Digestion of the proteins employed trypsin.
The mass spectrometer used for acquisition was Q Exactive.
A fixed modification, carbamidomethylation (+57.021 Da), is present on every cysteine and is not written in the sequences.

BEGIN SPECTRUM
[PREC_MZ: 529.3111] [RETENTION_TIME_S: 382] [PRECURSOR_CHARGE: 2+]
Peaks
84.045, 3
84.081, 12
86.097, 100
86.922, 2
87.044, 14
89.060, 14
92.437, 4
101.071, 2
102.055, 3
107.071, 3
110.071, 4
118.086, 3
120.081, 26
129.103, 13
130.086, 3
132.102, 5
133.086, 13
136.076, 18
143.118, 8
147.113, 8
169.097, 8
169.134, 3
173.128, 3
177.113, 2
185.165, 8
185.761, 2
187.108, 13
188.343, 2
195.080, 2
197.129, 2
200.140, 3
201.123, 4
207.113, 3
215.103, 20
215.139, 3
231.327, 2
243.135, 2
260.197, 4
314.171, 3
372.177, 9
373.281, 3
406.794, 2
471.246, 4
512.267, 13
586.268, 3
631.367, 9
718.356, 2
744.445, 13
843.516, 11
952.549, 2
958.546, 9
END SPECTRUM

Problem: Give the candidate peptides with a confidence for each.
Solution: VDVIEELLK (almost certain)

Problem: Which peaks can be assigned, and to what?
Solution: 84.05 Imm-E-H2O | 84.08 Imm-K-NH3 | 86.10 Imm-L/I | 102.06 Imm-E | 129.10 y1-H2O | 130.09 y1-NH3 | 147.11 y1 | 187.11 a2 | 215.10 b2 | 215.14 int(IE-CO) | 243.14 int(IE) | 260.20 y2 | 314.17 b3 | 372.18 int(IEE) | 373.28 y3 | 471.25 int(VIEE) | 631.37 y5 | 744.45 y6 | 843.52 y7 | 958.55 y8

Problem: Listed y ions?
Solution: y1, y2, y3, y5, y6, y7 and y8.